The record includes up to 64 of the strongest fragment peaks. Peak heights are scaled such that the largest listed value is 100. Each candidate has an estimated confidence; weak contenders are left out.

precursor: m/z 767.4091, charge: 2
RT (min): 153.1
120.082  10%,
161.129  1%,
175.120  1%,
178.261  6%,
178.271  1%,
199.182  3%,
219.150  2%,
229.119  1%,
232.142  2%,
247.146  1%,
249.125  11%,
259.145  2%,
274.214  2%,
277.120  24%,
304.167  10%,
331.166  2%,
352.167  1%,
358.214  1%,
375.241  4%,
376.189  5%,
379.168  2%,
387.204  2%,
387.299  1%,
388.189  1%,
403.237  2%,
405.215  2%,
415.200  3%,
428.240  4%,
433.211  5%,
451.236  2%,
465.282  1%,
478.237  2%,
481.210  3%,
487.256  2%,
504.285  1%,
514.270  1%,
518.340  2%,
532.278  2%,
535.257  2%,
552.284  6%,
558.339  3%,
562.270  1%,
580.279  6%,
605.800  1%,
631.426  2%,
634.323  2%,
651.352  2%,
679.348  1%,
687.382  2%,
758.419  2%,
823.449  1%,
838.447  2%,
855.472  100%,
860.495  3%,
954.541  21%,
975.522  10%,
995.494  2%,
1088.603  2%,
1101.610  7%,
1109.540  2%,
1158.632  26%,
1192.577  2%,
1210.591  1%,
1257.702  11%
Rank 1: FEVGFVPAENLVGR (99%)
Modified residues: none
Molecular formula: C71H108N18O20
Monoisotopic mass: 1532.7987 Da
Precursor mass error: +3.2 ppm
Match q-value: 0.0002
Species: Rhizobium etli
Assignments:
y1	175.120
y2	232.142
y5	558.339
y6	687.382
y7	758.419
y8	855.472
y8^2+	428.240
y9	954.541
y10	1101.610
y11	1158.632
y12	1257.702
b2	277.120
b3	376.189
b4	433.211
b5	580.279
b6	679.348
y8-17	838.447
b4-18	415.200
b5-18	562.270
a2	249.125
a4	405.215
a5	552.284
a6	651.352
int. FV-28	219.150
int. EV	229.119
int. FV	247.146
int. VGF	304.167
int. VGFV	403.237
imm F	120.082

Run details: This sample is of Rhizobium etli CFN 42 origin. Proteolytic enzyme: trypsin. Spectra from LTQ, fragmentation method HCD.